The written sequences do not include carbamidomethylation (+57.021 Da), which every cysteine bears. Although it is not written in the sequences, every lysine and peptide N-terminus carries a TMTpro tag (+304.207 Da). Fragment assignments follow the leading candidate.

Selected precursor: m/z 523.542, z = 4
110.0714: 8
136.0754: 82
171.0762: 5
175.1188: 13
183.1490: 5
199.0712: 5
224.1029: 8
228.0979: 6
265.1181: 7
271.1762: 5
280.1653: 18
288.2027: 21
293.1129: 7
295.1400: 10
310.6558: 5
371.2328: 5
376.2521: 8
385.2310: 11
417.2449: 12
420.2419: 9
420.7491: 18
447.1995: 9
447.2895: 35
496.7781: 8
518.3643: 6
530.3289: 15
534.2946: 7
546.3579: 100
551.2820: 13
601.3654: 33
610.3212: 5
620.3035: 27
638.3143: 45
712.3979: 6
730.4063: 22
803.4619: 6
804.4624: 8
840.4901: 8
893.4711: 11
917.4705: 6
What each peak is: 175.1188 -> y(1)+ +R | 288.2027 -> y(2)+ +L | 417.2449 -> y(3)+ +E | 530.3289 -> y(4)+ +L | 601.3654 -> y(5)+ +A | 730.4063 -> y(6)+ +E | 893.4711 -> y(7)+ +Y | 376.2521 -> b(1)+ +A | 447.2895 -> b(2)+ +A | 546.3579 -> b(3)+ +V | 840.4901 -> b(7)+ | 271.1762 -> y(2)-NH3+ | 712.3979 -> y(6)-H2O+ | 518.3643 -> a(3)+ | 224.1029 -> internal-PS[Dehydrated]G | 265.1181 -> internal-YE-CO | 293.1129 -> internal-YE | 295.1400 -> internal-PS[Dehydrated]GA | 136.0754 -> immonium Y
Ranking: {"AAVPS[Dehydrated]GASTGIYEALELR": "85%", "another sequence or form": "15%"}
PTMs: dehydration on S5
Molecular formula: C87[13C]7H152N22[15N]2O29
Matched intensity: 64%
Bonds covered: 11 of 17
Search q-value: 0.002
Residues whose order the peaks leave open: P4-A7, S8-I11

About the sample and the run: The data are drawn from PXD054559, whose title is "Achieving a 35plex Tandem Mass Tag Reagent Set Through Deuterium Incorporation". The sample derives from Homo sapiens. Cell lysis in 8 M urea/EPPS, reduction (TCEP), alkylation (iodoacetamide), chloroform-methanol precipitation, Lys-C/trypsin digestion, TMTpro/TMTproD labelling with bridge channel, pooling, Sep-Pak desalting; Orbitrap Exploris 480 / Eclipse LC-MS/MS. Sample conditions: material: cells. Cleavage enzyme: trypsin. Fragment ions were generated by HCD.